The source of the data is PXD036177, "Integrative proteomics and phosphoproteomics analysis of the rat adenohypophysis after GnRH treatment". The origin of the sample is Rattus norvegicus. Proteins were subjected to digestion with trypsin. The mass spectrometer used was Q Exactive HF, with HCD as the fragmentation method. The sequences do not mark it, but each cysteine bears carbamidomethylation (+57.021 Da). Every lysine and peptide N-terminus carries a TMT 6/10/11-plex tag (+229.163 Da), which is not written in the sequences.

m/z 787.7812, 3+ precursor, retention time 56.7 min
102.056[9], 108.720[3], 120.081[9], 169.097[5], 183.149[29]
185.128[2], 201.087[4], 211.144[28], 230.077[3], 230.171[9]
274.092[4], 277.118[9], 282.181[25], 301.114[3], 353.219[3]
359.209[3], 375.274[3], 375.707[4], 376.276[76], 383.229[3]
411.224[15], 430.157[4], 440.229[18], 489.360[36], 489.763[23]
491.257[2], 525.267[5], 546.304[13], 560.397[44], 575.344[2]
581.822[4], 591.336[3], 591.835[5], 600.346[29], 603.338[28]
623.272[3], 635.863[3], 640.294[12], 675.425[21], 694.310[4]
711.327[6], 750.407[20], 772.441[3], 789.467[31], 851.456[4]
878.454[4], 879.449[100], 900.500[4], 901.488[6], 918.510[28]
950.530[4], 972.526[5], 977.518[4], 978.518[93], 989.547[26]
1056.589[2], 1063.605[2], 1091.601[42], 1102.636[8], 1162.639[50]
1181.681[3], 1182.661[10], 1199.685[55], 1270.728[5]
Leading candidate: EMIFEVLAPLAENDAIK
Certainty: 0.99
Mods: only the fixed ones | Chemical formula: C102[13C]8H179N21[15N]2O31S | Calculated mass: 2360.3067 Da | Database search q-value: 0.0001 | Order not fixed by the main ion series: M2-I3
Peak labels:
102.056[9] immonium E, 108.720[3] ?, 120.081[9] immonium F, 169.097[5] internal AP, 183.149[29] internal PL-CO
185.128[2] internal LA, 201.087[4] internal AE, 211.144[28] internal PL, 230.077[3] internal ND, 230.171[9] whole tag
274.092[4] ?, 277.118[9] internal FE, 282.181[25] internal LAP, 301.114[3] internal NDA, 353.219[3] internal APLA
359.209[3] b1, 375.274[3] ?, 375.707[4] ?, 376.276[76] y1, 383.229[3] ?
411.224[15] internal PLAE, 430.157[4] internal AEND, 440.229[18] ?, 489.360[36] y2, 489.763[23] ?
491.257[2] ?, 525.267[5] internal PLAEN, 546.304[13] ?, 560.397[44] y3, 575.344[2] a3
581.822[4] ?, 591.336[3] y9-H2O(2+), 591.835[5] y9-NH3(2+), 600.346[29] y9(2+), 603.338[28] b3
623.272[3] ?, 635.863[3] y10(2+), 640.294[12] internal PLAEND, 675.425[21] y4, 694.310[4] ?
711.327[6] ?, 750.407[20] b4, 772.441[3] y5-NH3, 789.467[31] y5, 851.456[4] a5
878.454[4] ?, 879.449[100] b5, 900.500[4] y6-H2O, 901.488[6] y6-NH3, 918.510[28] y6
950.530[4] ?, 972.526[5] y7-NH3, 977.518[4] ?, 978.518[93] b6, 989.547[26] y7
1056.589[2] ?, 1063.605[2] a7, 1091.601[42] b7, 1102.636[8] y8, 1162.639[50] b8
1181.681[3] y9-H2O, 1182.661[10] y9-NH3, 1199.685[55] y9, 1270.728[5] y10